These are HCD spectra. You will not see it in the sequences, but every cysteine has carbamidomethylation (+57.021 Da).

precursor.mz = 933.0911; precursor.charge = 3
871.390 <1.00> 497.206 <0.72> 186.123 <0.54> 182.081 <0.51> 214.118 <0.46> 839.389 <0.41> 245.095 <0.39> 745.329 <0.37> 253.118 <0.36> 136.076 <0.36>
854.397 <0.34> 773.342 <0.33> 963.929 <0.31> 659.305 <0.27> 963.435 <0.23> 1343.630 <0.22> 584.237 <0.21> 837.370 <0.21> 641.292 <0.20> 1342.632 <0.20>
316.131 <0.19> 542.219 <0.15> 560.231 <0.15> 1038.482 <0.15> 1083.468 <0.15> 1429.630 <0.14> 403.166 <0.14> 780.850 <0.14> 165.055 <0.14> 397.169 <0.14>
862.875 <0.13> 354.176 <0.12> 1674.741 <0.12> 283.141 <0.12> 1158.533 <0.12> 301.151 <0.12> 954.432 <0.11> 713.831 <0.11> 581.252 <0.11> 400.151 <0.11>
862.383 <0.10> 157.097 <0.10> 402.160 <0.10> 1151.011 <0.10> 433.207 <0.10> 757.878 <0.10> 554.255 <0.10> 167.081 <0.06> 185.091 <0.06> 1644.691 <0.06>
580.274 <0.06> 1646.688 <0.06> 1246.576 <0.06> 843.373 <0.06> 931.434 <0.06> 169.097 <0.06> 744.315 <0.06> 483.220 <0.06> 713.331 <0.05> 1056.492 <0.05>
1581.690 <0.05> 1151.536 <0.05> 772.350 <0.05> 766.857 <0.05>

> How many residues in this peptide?
Its length is 26 residues.

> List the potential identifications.
NVSAGTQDVPSPPSDYVERVDSPM[Oxidation]AY, 0.99

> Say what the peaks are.
imm Y (136.076), internal-PS-CO (157.097), internal-PS-H2O (167.081), y1 (182.081), internal-PS (185.091), a2 (186.123), b2 (214.118), internal-PM[Oxidation] (245.095), y2 (253.118), b3-H2O (283.141), b3 (301.151), internal-PM[Oxidation]A (316.131), b4-H2O (354.176), internal-PPSD (397.169), y3 (400.151), internal-GTQD (402.160), internal-SPM[Oxidation]A (403.166), y4-CH4SO (433.207), y4 (497.206), internal-PPSDY (560.231), internal-PSPPSD (581.252), y5 (584.237), b7-NH3 (641.292), internal-PPSDYV (659.305), b8 (773.342), y15-CH4SO 2+ (839.389), b9-H2O (854.397), y15-H2O 2+ (862.383), y15-NH3 2+ (862.875), y15 2+ (871.390), y17-CH4SO 2+ (931.434), y8 (954.432), y17 2+ (963.435), y17 2+ iso1 (963.929), b11-H2O (1038.482), b11 (1056.492), y9 (1083.468)

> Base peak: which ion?
You are looking at y15 2+ at m/z 871.390, which corresponds to the last 15 residues (PPSDYVERVDSPMAY), charge 2+.

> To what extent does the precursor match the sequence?
The m/z calculates to 933.0922, so the error is -1.2 ppm.